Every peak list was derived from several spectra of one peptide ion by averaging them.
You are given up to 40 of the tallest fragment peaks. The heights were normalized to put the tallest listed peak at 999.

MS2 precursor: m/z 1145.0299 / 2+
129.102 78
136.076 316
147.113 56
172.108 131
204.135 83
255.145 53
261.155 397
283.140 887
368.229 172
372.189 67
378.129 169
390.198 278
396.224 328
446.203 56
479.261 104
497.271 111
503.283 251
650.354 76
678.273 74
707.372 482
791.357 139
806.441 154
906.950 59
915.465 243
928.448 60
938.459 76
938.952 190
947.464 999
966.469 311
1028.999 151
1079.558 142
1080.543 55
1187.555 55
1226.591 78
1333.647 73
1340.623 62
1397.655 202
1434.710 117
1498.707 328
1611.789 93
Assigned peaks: 947.46 is y18 2+, 283.14 is int PGQ, 707.37 is y7, 261.16 is y3, 1498.71 is y14, 396.22 is int PGQI, 136.08 is imm. Y, 966.47 is y9, 390.20 is y4, 503.28 is y5, 915.47 is y18-CH4SO 2+, 1397.66 is y13, 938.95 is y18-NH3 2+, 378.13 is b3-H2O, 806.44 is y8, 1029.00 is y19 2+, 1079.56 is y10, 791.36 is b7, 1434.71 is y14-CH4SO, 497.27 is int PGQIT, 1611.79 is y15, 204.14 is y2, 1226.59 is y11, 129.10 is y1-H2O, 650.35 is y6, 938.46 is y18-H2O 2+, 678.27 is b6, 1333.65 is y13-CH4SO, 372.19 is y4-H2O, 1340.62 is y12, 446.20 is int YPGQ, 147.11 is y1, 1080.54 is y10 iso1
Proposed sequence: (cm)-SSYPGQITGNM(ox)IC(cam)VGFLEGGK (99%)
PTMs: carboxymethylation on the N-terminus, oxidation on M11 and carbamidomethylation on C13 | Formula: C98H153N25O34S2 | Calculated mass: 2288.0453 Da | Backbone bonds with an ion: 17 of 20 | Residues the ladder does not order: S1-S2, P4-Q6

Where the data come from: The biological source of the sample is Escherichia coli. The fragments were produced by HCD.